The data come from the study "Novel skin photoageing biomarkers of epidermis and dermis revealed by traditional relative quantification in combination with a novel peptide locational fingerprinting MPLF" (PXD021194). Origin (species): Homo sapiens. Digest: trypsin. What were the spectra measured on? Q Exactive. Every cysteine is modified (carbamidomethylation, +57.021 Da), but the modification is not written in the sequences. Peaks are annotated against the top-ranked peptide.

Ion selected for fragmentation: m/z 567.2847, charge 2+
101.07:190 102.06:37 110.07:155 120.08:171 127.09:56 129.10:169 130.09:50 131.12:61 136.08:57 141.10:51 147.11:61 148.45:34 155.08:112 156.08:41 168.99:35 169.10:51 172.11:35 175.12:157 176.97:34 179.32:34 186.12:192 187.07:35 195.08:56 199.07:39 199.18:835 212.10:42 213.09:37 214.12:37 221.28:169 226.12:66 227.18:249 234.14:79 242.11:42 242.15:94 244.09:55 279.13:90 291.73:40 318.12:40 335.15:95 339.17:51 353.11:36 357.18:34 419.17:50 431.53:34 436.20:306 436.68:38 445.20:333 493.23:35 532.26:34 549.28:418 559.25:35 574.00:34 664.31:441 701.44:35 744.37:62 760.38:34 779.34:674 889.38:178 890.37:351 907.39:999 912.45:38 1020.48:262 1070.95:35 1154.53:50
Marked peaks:
imm Q	101.07
y1	175.12
a2	199.18
b2	227.18
int LQ	242.15
int QD	244.09
y2-NH3	318.12
y2	335.15
int LQD	357.18
y3-NH3	419.17
y3	436.20
y7-H2O++	445.20
y4-NH3	532.26
y4	549.28
y5	664.31
y6	779.34
y7-H2O	889.38
y7-NH3	890.37
y7	907.39
y8	1020.48
Likeliest peptide: ILQDDLTCR
Posterior probability: 99%
Monoisotopic mass: 1132.5547 Da
Matched intensity: 68%
Bond coverage: 8 of 8
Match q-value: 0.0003
Protein: Prolow-density lipoprotein receptor-related protein 1 (LRP1, Q07954)
Location: 2510-2518
Organism: Homo sapiens
Measured neutral mass: 1132.555 Da